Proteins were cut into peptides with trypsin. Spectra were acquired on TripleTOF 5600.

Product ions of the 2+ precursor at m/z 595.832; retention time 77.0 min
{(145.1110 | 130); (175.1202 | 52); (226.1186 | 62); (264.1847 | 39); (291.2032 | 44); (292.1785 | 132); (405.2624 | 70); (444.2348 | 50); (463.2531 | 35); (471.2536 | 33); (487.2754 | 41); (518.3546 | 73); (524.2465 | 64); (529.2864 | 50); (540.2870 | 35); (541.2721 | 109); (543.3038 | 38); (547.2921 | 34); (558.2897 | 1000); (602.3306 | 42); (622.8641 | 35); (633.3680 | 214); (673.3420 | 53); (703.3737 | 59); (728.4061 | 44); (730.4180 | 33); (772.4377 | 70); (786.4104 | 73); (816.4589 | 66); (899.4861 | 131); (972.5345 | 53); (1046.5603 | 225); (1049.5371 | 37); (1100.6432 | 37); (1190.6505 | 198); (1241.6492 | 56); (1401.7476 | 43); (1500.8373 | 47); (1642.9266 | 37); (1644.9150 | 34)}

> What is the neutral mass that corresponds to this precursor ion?
Neutral mass = 2 × (m/z − 1.00728) = 1189.649 Da.

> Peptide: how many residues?
It contains 9 residues.

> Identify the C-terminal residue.
It is arginine (R).

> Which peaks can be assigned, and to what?
175.1202 [y1], 558.2897 [y5], 786.4104 [y7], 899.4861 [y8], 292.1785 [b1], 405.2624 [b2], 518.3546 [b3], 633.3680 [b4], 730.4180 [b5], 540.2870 [y5-H2O], 541.2721 [y5-NH3], 264.1847 [a1], 226.1186 [internal-PQ], 145.1110 [whole tag]

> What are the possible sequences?
(+144.10)-FLLDPQGTR
Certainty: 0.99

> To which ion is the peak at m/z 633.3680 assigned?
That's b4 at m/z 633.3680, in other words the first 4 residues (FLLD), charge 1+.